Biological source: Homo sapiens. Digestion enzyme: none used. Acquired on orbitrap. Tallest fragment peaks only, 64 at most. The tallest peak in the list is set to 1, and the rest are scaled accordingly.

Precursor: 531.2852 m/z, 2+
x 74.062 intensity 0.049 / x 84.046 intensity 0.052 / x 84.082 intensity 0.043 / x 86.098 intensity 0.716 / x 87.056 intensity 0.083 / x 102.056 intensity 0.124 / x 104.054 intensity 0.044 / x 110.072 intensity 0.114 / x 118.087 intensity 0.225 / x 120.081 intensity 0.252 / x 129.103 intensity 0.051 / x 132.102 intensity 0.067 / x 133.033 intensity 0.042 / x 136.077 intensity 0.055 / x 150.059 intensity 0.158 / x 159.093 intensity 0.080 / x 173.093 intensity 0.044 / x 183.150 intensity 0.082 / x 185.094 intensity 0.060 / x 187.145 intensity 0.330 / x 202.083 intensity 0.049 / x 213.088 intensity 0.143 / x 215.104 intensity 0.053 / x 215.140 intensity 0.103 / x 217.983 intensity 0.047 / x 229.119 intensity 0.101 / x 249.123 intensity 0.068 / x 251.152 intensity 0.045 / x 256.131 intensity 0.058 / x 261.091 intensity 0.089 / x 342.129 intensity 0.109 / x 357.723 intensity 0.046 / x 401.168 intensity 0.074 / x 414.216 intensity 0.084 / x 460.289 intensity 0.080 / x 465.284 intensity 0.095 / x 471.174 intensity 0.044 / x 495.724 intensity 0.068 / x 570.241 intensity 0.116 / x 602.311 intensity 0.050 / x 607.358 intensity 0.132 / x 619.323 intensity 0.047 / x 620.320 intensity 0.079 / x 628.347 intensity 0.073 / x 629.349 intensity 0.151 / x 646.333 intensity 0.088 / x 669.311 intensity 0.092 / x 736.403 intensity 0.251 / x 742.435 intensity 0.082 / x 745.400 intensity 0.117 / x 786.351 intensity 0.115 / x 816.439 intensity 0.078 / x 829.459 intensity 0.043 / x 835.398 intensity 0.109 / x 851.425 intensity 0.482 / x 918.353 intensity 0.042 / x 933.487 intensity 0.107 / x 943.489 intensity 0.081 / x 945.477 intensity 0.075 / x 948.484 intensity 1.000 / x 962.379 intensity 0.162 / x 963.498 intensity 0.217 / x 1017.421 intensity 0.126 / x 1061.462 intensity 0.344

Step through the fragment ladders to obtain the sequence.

Charge 2+ and m/z 531.2852 put the neutral mass of the precursor at 1060.556 Da.

The y ladder begins at 19.018 (water plus a proton) and is read from the C-terminus:
y1 132.102: +113.084 = L/I
y(n) 460.289: +328.187 = a gap, not read here
y(n) 607.358: +147.069 = F
y(n) 736.403: +129.045 = E
y(n) 851.425: +115.022 = D
y(n) 948.484: +97.059 = P
Delta mass, final y ion to intact peptide (MH+): 113.08 = L/I

Partial sequence: LPDEF(328.187 Da)L. L is written for L/I.

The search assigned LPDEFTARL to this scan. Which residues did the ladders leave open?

Gap 328.187 -> TAR (328.186)
Total: 1060.555 Da calculated, 1060.556 Da from the precursor.

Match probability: 0.99
Peak annotations: Imm-T (74.062); Imm-E-H2O (84.046); Imm-L/I (86.098); Imm-E (102.056); Imm-F (120.081); y(1)+ (132.102); a(2)+ (183.150); PDE internal (342.129); y(4)+ (460.289); y(5)+ (607.358); y(6)+ (736.403); y(7)+ (851.425); y(8)+ (948.484)